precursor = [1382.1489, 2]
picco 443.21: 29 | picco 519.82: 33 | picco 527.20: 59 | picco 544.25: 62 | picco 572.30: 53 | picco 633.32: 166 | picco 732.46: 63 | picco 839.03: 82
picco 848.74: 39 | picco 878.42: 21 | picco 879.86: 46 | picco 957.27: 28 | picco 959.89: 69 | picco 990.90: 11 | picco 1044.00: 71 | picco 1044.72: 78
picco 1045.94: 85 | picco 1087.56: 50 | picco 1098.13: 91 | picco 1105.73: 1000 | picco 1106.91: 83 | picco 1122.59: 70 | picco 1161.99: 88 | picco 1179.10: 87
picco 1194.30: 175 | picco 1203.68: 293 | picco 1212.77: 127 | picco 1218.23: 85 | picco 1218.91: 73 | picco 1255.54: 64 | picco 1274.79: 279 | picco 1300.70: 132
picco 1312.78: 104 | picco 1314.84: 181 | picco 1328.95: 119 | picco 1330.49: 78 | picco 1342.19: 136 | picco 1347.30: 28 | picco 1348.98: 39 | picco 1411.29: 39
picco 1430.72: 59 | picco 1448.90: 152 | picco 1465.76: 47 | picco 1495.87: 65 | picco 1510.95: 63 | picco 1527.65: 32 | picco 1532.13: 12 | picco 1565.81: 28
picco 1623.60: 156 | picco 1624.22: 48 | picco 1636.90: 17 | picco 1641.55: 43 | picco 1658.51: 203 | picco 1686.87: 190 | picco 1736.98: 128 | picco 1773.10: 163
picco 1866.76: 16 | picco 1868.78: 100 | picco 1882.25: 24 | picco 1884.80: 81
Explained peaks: nothing assigned
Proposed sequence: unknown
Neutral mass: 2762.283 Da

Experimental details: organism=Homo sapiens. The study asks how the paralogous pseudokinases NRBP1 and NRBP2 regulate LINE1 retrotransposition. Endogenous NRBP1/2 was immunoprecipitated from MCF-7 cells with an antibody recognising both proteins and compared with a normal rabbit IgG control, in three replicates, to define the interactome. Sample conditions: strain: MCF-7; material: cells; extract: immunoprecipitate, in-gel trypsin digest. Enzymatic digestion was performed using trypsin. Low-resolution MS/MS; allow 0.5 m/z on fragment masses.